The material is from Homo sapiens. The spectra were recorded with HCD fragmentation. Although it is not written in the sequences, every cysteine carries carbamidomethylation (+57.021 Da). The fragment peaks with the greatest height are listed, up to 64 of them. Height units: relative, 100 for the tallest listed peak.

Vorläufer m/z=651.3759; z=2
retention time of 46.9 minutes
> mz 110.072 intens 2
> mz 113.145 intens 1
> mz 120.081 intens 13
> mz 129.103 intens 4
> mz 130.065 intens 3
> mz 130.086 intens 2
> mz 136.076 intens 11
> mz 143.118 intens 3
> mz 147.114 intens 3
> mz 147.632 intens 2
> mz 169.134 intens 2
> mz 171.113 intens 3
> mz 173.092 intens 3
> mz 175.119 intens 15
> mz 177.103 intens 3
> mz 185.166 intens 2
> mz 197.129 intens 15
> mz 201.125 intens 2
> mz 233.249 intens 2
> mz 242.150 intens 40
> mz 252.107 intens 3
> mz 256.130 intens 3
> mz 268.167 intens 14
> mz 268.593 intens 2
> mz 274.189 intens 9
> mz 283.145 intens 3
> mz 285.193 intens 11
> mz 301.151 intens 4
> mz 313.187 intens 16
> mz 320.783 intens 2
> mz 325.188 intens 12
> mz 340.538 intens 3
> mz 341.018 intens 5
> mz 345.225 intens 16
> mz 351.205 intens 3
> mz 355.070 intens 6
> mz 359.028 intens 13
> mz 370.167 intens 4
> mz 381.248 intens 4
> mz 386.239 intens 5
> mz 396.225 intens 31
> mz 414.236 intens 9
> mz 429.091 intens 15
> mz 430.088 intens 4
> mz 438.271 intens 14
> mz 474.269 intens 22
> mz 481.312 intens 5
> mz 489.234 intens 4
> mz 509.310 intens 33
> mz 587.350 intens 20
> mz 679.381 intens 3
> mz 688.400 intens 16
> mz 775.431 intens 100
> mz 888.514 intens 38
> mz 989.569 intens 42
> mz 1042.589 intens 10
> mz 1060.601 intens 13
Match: GALATISTLEAVR
Reliability: 0.99
Alternative assignments: none
Modifications: none | Chemical formula: C56H100N16O19 | Precursor mass error: +1.7 ppm | Share of listed intensity explained: 71% | Cleavages seen: 10 of 12 | Observed mass: 1300.737 Da | Residues whose order the peaks leave open: G1-L3
Fragment matches: y7 (775.43), y9 (989.57), b3 (242.15), y8 (888.51), b6-H2O (509.31), b5-H2O (396.23), y4 (474.27), y5 (587.35), y3 (345.23), y6 (688.40), b4 (313.19), y1 (175.12), y10 (1060.60), a4 (285.19), y10-H2O (1042.59), y2 (274.19), b5 (414.24), a5 (386.24), int. AT (173.09), int. AV-CO (143.12), int. AV (171.11), int. IS (201.13)